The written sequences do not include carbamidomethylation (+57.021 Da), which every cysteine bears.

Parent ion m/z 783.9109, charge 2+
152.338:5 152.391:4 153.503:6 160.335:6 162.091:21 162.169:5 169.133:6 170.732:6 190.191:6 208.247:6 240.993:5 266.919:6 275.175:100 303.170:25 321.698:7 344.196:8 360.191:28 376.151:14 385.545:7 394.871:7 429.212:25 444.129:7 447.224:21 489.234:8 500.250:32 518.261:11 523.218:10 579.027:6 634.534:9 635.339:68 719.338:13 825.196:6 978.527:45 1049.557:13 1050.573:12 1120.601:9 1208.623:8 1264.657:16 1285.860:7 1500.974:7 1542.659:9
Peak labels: 275.175 is a2+, 635.339 is y5+, 978.527 is y8+, 500.250 is b5-H2O+, 360.191 is b3+, 429.212 is b4-H2O+, 303.170 is b2+, 447.224 is b4+, 1264.657 is y12+, 376.151 is internal PYD, 1049.557 is y9+, 719.338 is internal PVFPYD, 518.261 is b5+, 523.218 is internal FPYD, 1120.601 is y10+, 489.234 is internal PYDL, 344.196 is internal PVF
Proposed sequence: [Delta:H(2)C(2)]-LYGSAAPVFPYDLK
Probability correct: 40%
Measured neutral mass: 1565.807 Da

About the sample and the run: Sample: Flavobacterium johnsoniae UW101. Recorded for this sample: strain: UW101; extract: SDS-PAGE gel bands, trypsin digest. The sample was digested using trypsin. The experiment used Orbitrap Fusion Lumos as its mass spectrometer.